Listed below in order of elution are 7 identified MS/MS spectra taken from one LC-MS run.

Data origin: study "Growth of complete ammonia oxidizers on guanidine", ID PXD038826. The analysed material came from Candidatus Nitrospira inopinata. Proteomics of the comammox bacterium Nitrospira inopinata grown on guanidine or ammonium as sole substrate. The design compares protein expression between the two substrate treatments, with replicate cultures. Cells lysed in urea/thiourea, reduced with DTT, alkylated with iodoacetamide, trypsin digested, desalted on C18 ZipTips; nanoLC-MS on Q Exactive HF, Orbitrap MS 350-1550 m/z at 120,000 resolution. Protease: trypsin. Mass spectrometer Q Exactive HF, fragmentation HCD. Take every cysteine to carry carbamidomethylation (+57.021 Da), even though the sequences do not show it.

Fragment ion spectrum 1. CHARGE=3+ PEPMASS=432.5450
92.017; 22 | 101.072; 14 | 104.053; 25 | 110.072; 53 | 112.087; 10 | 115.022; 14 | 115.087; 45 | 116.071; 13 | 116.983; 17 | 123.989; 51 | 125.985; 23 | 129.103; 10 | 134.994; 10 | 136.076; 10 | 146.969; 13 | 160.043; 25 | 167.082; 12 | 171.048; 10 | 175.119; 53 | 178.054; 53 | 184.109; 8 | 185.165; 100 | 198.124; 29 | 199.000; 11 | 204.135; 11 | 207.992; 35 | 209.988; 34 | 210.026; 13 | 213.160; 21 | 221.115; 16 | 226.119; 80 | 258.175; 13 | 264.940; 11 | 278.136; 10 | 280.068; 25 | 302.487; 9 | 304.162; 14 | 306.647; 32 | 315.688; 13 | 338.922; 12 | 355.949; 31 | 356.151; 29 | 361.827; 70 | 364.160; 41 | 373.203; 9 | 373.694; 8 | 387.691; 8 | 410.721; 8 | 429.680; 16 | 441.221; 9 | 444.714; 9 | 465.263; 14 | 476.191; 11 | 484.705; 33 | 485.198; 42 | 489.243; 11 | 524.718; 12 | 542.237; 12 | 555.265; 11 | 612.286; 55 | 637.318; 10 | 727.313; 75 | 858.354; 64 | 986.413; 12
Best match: LVPQMDGGGHER
Reliability: 99%
Chemical formula: C53H86N18O18S
Order not fixed by the main ion series: L1-V2
Interpreted peaks:
a2: 185.165
int(PQ): 226.119
y7: 727.313
y10+++: 361.827
y8: 858.354
y6: 612.286
y1: 175.119
imm(H): 110.072
y9-NH3++: 485.198
y7++: 364.160
y9-H2O++: 484.705
y6++: 306.647
int(PQ-CO): 198.124
imm(M): 104.053
b2: 213.160
y8++: 429.680
y3++: 221.115
y2: 304.162
imm(Q): 101.072
y10++: 542.237
y9: 986.413
y5: 555.265
y5++: 278.136
imm(R-NH3): 112.087
y3: 441.221

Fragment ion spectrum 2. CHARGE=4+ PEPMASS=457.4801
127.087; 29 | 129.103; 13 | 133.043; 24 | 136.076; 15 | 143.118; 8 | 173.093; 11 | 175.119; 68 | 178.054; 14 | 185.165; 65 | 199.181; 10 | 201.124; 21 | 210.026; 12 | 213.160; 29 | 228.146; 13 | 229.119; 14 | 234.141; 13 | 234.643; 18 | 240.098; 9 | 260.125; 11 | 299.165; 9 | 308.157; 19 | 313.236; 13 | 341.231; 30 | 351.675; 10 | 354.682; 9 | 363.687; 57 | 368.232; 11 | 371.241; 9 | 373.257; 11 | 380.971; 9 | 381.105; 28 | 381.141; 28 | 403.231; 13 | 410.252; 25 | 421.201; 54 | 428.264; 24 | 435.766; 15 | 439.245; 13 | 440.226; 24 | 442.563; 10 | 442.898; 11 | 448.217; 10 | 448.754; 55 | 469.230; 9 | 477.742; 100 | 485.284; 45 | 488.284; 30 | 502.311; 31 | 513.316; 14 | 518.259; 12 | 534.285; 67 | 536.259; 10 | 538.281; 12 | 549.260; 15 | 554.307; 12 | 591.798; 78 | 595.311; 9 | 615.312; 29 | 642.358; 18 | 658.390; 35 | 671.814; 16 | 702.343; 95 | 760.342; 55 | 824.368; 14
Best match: RALSGCDLIDEEHRR
Reliability: 99%
Chemical formula: C73H123N27O26S
Order not fixed by the main ion series: R1-A2, H13-R14
Interpreted peaks:
y7++: 477.742
y9++: 591.798
y1: 175.119
y8++: 534.285
y5++: 363.687
b7: 760.342
y6++: 421.201
b5: 485.284
b3: 341.231
b4-H2O: 410.252
b4: 428.264
imm(C(cam)): 133.043
int(LS): 201.124
y3++: 234.643
y10++: 671.814
int(DL): 229.119
y6-NH3: 824.368
b5-H2O++: 234.141
b2: 228.146
a3: 313.236
y7-NH3++: 469.230
y4++: 299.165
y5-H2O++: 354.682

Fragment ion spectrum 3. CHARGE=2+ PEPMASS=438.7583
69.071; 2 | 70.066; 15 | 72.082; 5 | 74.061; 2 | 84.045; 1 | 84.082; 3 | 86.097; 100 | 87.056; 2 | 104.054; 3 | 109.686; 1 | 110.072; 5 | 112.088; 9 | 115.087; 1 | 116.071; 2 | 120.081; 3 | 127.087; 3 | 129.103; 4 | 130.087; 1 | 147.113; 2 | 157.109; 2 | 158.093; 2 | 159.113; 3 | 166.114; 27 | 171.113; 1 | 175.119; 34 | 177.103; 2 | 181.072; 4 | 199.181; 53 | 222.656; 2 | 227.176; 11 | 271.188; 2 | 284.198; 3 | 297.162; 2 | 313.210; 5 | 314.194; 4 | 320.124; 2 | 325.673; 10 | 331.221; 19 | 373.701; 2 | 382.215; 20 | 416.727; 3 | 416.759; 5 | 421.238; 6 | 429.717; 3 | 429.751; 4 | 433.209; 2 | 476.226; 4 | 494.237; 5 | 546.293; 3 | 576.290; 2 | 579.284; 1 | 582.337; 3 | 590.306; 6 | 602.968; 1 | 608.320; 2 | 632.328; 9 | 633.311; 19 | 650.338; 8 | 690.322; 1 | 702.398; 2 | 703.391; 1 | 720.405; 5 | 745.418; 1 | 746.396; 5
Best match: LIGFDRR
Reliability: 98%
Chemical formula: C39H65N13O10
Order not fixed by the main ion series: F4-D5
Interpreted peaks:
imm(L/I): 86.097
a2: 199.181
y1: 175.119
y6++: 382.215
y5-NH3: 633.311
y2: 331.221
b2: 227.176
y5++: 325.673
imm(R-NH3): 112.088
y5-H2O: 632.328
y5: 650.338
y2-H2O: 313.210
y6-NH3: 746.396
y2-NH3: 314.194
int(GFDR): 476.226
p-H2O++: 429.751
b5: 546.293
b3: 284.198
imm(F): 120.081
int(IGFD): 433.209
y6-NH3++: 373.701
b6: 702.398
y1-H2O: 157.109
y4-NH3: 576.290
y1-NH3: 158.093
y4++: 297.162
int(GFD): 320.124
y6-H2O: 745.418
int(IG): 171.113

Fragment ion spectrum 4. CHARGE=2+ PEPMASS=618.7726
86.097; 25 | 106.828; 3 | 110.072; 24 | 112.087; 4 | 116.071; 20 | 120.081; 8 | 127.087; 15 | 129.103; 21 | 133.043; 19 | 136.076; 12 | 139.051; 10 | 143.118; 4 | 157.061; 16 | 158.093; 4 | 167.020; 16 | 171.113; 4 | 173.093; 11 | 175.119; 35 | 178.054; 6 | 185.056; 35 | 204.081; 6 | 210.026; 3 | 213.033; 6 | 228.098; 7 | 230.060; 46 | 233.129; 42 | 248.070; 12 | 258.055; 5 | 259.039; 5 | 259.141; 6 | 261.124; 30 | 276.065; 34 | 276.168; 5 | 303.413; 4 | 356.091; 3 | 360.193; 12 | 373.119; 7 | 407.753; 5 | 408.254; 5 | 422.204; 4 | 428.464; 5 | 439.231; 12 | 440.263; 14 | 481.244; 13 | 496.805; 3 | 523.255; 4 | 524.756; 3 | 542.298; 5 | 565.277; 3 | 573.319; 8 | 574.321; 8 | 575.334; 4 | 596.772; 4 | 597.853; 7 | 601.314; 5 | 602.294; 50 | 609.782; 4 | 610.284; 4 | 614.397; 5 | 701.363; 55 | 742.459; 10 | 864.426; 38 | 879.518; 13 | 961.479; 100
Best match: CDPYVYYTR
Reliability: 99%
Chemical formula: C56H77N13O17S
Order not fixed by the main ion series: C1-D2
Interpreted peaks:
y7: 961.479
y5: 701.363
y4: 602.294
int(PY-CO): 233.129
y6: 864.426
y1: 175.119
b2: 276.065
int(PY): 261.124
a1: 133.043
y7++: 481.244
imm(Y): 136.076
a2: 248.070
int(PYV): 360.193
y3: 439.231
b3: 373.119
y2-NH3: 259.141
y2: 276.168
b2-H2O: 258.055
imm(R-NH3): 112.087
y1-NH3: 158.093
int(PYVY): 523.255
y3-NH3: 422.204

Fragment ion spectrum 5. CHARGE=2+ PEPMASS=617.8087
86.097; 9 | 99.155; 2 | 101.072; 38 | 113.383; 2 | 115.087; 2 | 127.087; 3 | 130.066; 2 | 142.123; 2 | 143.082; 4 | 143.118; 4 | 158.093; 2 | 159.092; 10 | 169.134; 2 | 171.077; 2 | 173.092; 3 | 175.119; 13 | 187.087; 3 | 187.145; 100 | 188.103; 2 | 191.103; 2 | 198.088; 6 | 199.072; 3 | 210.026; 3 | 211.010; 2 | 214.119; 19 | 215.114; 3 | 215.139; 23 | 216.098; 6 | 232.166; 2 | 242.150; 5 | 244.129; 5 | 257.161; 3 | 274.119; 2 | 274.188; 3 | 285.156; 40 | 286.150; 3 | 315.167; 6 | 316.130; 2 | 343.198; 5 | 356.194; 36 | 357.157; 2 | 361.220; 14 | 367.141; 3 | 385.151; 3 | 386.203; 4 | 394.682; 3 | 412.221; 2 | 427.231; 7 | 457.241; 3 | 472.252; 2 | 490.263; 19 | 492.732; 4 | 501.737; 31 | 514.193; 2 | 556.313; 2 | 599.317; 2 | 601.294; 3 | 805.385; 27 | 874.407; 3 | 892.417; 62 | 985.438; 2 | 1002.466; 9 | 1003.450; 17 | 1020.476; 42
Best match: TLQSWEESVR
Reliability: 99%
Chemical formula: C53H83N15O19
Order not fixed by the main ion series: T1-L2, W5-E6
Interpreted peaks:
a2: 187.145
y7: 892.417
y8: 1020.476
imm(Q): 101.072
y8-H2O++: 501.737
y6: 805.385
b2: 215.139
y4: 490.263
y8-NH3: 1003.450
y3: 361.220
y1: 175.119
imm(W): 159.092
imm(L/I): 86.097
y8-H2O: 1002.466
int(QS-H2O): 198.088
int(QS): 216.098
int(LQ): 242.150
b3: 343.198
y5-H2O: 601.294
y2: 274.188
y6-NH3++: 394.682
y2-NH3: 257.161
int(QS-CO): 188.103
int(WE): 316.130
b4-H2O: 412.221
y4-H2O: 472.252
int(SW): 274.119
y1-NH3: 158.093

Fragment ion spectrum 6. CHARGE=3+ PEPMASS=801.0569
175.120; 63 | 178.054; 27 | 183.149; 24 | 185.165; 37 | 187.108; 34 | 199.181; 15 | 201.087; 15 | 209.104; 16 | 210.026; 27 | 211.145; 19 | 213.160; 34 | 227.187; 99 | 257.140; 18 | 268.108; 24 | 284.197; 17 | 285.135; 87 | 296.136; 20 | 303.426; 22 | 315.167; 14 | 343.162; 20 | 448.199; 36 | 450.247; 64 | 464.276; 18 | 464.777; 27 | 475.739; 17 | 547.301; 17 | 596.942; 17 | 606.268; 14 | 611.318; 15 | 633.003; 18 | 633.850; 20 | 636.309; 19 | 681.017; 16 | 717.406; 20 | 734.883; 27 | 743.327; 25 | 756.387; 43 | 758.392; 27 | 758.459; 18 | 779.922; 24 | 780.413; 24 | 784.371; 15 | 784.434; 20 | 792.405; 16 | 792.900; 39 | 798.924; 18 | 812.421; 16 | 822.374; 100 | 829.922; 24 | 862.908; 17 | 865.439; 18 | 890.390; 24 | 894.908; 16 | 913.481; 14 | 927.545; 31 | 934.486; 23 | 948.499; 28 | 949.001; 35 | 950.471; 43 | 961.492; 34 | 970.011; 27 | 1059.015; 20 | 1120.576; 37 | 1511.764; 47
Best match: FHYSHAFPFFGLKGEADFGAR
Reliability: 99%
Chemical formula: C116H153N29O28
Order not fixed by the main ion series: F1-H2, S4-H5, P8-F10, G11-L12, G14-E15, A16-D17, F18-A20
Interpreted peaks:
y8: 822.374
b2: 285.135
y4: 450.247
y1: 175.120
y14: 1511.764
y14++: 756.387
y9: 950.471
y11: 1120.576
b3: 448.199
b6: 743.327
y15++: 829.922
b7: 890.390
int(SHA): 296.136
y19++: 1059.015
y6: 636.309
a2: 257.140
y16++: 865.439
y9++: 475.739
int(KGE): 315.167

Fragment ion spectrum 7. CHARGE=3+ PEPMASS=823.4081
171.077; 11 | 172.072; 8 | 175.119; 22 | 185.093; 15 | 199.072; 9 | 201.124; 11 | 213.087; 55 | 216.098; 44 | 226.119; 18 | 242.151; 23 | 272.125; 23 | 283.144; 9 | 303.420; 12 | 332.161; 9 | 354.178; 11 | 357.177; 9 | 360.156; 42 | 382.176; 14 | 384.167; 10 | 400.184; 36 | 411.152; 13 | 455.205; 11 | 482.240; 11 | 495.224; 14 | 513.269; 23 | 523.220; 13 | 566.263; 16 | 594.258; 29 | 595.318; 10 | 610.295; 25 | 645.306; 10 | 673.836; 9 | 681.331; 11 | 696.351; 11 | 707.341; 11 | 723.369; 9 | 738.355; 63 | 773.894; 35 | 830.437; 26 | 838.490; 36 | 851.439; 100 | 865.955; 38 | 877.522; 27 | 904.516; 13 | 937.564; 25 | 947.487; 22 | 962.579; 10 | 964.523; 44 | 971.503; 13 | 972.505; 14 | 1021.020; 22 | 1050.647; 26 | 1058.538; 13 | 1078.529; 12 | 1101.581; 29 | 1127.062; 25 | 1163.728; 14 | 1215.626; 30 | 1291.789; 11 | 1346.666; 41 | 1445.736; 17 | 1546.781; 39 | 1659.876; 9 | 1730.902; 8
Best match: TNPDFYAITVMNHILGAGGFSSR
Reliability: 99%
Chemical formula: C110H166N30O33S
Order not fixed by the main ion series: T1-N2, G18-S22
Interpreted peaks:
y9: 851.439
y8: 738.355
int(PD): 213.087
b2: 216.098
y10: 964.523
int(PDF): 360.156
y13: 1346.666
y15: 1546.781
y17++: 865.955
y15++: 773.894
y12: 1215.626
int(PDFYA): 594.258
y11: 1101.581
y16++: 830.437
y6: 610.295
y21++: 1127.062
int(LGA): 242.151
y1: 175.119
y18++: 947.487
y19++: 1021.020
y14: 1445.736
int(PD-CO): 185.093
int(FYA): 382.176
b4-NH3: 411.152
int(PDFY): 523.220
y20++: 1078.529
int(PDFYAI): 707.341
int(TV): 201.124
y7: 681.331
y13++: 673.836
y14++: 723.369
y16: 1659.876
b2-NH3: 199.072
y17: 1730.902